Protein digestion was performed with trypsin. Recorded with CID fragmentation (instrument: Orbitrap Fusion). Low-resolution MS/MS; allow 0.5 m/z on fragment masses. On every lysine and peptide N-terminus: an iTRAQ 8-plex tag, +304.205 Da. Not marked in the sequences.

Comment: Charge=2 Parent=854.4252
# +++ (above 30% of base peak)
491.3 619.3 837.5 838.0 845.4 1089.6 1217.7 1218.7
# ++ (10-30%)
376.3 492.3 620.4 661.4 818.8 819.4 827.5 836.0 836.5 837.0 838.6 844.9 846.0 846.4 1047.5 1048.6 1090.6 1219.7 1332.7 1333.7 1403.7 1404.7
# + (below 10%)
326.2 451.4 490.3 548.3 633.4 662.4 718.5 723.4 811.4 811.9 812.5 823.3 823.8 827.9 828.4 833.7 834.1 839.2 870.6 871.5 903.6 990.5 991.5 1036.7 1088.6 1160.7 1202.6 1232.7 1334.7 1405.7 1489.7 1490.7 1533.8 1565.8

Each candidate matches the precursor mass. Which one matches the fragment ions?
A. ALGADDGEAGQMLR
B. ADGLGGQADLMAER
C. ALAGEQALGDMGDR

The answer is B.

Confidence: secure
Fragment matches: b1 at 376.3, b2 at 491.3, b2 iso1 at 492.3, b3 at 548.3, y5 at 619.3, y5 iso1 at 620.4, a4 at 633.4, b4 at 661.4, b4 iso1 at 662.4, b5 at 718.5, prec-H2O++ at 845.4, b7 at 903.6, y9 at 990.5, y9 iso1 at 991.5, y10 at 1047.5, y10 iso1 at 1048.6, b9 at 1089.6, b9 iso1 at 1090.6, y11 at 1160.7, b10 at 1202.6, y12 at 1217.7, y12 iso1 at 1218.7, y13 at 1332.7, b13 at 1533.8